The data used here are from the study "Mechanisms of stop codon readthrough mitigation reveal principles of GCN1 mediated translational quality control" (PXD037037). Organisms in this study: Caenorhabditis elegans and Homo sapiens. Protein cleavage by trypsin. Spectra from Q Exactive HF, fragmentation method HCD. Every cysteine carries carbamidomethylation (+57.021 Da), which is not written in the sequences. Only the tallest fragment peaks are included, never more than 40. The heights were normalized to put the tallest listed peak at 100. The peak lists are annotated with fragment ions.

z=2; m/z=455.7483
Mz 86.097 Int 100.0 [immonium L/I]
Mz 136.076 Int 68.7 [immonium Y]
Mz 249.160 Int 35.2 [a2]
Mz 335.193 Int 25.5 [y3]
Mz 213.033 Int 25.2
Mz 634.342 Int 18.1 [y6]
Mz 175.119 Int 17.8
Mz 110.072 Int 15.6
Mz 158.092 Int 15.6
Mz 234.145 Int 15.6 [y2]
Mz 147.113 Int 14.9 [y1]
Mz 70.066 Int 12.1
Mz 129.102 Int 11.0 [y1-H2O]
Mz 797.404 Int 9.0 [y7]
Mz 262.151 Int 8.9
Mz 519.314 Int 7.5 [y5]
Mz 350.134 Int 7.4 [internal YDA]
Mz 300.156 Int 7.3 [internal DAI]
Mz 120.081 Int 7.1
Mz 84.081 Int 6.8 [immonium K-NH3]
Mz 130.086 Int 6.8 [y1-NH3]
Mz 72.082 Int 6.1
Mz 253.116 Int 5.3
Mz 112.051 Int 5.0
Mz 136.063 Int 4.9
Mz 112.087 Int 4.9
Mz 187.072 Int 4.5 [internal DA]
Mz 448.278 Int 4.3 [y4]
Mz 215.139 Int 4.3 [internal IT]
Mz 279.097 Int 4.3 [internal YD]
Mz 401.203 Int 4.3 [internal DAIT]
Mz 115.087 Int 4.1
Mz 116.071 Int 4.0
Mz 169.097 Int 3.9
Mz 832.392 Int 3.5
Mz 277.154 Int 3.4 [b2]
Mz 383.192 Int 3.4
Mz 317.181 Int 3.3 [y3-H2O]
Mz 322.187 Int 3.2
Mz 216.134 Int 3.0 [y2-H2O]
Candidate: LYDAITSK
Match probability: 99%
Modifications: none; Theoretical neutral mass: 909.4807 Da; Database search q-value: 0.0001; Protein: Long-chain-fatty-acid--CoA ligase (acs-5, Q9XWD1); Position in protein: 358-365; Taxon: Caenorhabditis elegans; Order not shown by the fragments: none